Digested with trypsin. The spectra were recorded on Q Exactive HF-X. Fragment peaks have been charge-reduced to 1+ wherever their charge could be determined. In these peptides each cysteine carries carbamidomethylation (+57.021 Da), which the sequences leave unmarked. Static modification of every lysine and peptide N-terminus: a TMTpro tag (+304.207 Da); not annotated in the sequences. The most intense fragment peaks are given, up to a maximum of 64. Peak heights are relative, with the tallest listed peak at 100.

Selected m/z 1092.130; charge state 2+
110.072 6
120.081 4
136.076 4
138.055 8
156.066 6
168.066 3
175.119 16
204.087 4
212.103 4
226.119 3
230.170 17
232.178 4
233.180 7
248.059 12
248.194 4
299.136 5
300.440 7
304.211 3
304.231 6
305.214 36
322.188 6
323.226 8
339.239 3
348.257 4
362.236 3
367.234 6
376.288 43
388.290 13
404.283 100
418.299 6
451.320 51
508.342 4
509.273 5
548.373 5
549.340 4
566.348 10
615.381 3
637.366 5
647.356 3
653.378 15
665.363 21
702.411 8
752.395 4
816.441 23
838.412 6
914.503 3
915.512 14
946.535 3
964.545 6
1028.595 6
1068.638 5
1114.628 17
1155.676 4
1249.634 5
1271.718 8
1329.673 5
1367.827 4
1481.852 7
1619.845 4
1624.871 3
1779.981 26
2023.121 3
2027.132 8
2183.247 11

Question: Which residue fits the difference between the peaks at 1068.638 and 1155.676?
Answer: A residue mass of 87.032, that of serine (S), matches the observed gap of 87.038.

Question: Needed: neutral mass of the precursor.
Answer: 2182.245 Da, i.e. (m/z − 1.00728) × 2.

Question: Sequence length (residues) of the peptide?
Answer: 16 residues.

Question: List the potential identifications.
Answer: VPGGSPLGVSLVYSDK
Match confidence: very strong, 99%

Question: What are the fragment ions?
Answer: imm(Y) = 136.076, int(PGG) = 212.103, int(PGGS) = 299.136, whole tag = 305.214, int(PLGV) = 367.234, a1 = 376.288, b1 = 404.283, y1 = 451.320, int(PGGSPL) = 509.273, y2 = 566.348, b4 = 615.381, y3 = 653.378, b5 = 702.411, y4 = 816.441, y5 = 915.512, y6 = 1028.595, b9 = 1068.638, b10 = 1155.676, y9 = 1271.718, b12 = 1367.827, y11 = 1481.852, y15 = 1779.981, p = 2183.247

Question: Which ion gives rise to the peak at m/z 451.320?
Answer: Ion: y1. m/z: 451.320. Corresponds to the last residue (K), charge 1+.